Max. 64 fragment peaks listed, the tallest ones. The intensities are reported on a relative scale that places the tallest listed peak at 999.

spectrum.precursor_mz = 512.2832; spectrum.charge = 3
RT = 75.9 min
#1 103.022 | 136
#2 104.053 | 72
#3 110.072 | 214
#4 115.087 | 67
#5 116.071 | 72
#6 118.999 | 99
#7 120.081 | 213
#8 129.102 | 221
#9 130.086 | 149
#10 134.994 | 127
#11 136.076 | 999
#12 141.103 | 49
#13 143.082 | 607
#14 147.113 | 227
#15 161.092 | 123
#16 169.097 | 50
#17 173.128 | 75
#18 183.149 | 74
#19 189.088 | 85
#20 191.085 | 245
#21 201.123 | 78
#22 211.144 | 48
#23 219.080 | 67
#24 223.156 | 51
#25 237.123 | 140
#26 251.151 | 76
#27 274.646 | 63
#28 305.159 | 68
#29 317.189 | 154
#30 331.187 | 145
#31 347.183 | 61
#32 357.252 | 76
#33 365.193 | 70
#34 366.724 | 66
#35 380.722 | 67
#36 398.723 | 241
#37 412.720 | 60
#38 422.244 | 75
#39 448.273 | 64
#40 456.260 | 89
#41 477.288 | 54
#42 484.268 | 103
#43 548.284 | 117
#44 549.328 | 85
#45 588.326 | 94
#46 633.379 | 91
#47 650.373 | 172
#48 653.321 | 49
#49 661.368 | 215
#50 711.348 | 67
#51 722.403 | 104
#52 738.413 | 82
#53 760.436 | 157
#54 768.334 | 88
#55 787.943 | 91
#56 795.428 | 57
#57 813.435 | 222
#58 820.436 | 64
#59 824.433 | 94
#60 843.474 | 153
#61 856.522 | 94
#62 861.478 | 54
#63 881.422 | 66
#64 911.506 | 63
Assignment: HINFPLYTTTSIK (99%)
Mods: none
Calculated mass: 1533.8191 Da
Backbone bonds with an ion: 8 of 12
Observed mass: 1533.828 Da
Assignments: immonium Y 136.08 | y1 147.11 | y7 813.44 | y1-H2O 129.10 | immonium H 110.07 | immonium F 120.08 | y6 650.37 | y1-NH3 130.09 | b6 722.40 | y5 549.33 | b2 251.15 | b3 365.19 | b5++ 305.16 | y4 448.27 | b3-H2O 347.18 | y7-H2O 795.43 | a2 223.16

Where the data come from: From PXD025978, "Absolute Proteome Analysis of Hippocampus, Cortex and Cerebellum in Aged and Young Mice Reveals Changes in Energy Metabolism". The sample derives from Mus musculus. Recorded for this sample: strain: C57BL/10J; extract: SDS lysate, MED FASP LysC and trypsin digest. For digestion, trypsin was used. Fragmentation: HCD; instrument: Q Exactive HF.